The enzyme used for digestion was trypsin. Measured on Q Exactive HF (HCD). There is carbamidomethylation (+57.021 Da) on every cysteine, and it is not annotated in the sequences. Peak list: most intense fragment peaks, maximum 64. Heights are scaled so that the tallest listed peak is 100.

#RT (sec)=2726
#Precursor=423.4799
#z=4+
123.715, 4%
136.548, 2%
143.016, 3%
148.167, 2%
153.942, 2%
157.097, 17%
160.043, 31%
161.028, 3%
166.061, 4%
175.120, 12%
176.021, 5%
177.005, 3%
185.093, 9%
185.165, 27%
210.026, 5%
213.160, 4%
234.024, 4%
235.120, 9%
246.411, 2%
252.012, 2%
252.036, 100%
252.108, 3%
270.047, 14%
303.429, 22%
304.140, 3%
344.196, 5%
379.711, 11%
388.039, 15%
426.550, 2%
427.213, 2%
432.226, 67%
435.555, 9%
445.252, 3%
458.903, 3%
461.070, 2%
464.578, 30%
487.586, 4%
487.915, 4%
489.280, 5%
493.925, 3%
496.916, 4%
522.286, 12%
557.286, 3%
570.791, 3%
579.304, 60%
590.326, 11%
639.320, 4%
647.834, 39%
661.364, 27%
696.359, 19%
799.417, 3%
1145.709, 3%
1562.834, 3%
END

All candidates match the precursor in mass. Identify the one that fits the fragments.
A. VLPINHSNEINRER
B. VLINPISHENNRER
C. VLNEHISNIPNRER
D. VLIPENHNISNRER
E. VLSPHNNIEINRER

Choose E, VLSPHNNIEINRER.

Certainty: 99%
Annotated peaks: 175.120 y1 | 344.196 y5²⁺ | 522.286 y8²⁺ | 579.304 y9²⁺ | 647.834 y10²⁺ | 432.226 y10³⁺ | 696.359 y11²⁺ | 464.578 y11³⁺ | 213.160 b2 | 557.286 y4-NH3 | 570.791 y9-NH3²⁺ | 639.320 y10-NH3²⁺ | 185.165 a2 | 157.097 internal SP-CO | 185.093 internal SP | 235.120 internal PH | 252.108 internal HN